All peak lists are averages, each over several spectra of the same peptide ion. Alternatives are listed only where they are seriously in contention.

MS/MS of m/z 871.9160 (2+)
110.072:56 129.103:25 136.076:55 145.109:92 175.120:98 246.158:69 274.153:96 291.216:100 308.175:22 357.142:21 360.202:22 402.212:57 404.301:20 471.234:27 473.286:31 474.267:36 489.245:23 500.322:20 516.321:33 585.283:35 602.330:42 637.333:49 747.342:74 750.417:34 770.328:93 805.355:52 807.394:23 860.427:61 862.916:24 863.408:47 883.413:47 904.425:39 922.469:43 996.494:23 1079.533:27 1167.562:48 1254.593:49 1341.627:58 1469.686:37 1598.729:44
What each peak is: 175.120 is y1 +R, 770.328 is y6, 883.413 is y7 +I, 996.494 is y8 +L, 1167.562 is y10 +GN, 1254.593 is y11 +S, 1341.627 is y12 +S, 1469.686 is y13 +Q, 274.153 is b1 +[iTRAQ4plex]-E, 402.212 is b2 +Q, 489.245 is b3 +S, 747.342 is b6 +SGN, 860.427 is b7 +L, 471.234 is b3-H2O, 246.158 is a1, 862.916 is p-H2O²⁺, 863.408 is p-NH3²⁺, 145.109 is intact tag
Candidates:
1) [iTRAQ4plex]-EQSSGNLISNC[Carbamidomethyl]FSR (99%)
PTMs: an iTRAQ 4-plex tag on the N-terminus and carbamidomethylation on C11; Chemical formula: C68[13C]3H115N22[15N]O26S; Bonds covered: 8 of 13; Order not fixed by the main ion series: G5-N6, S9-S13

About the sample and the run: The material is from Plasmodium falciparum. Peptide fragmentation: HCD.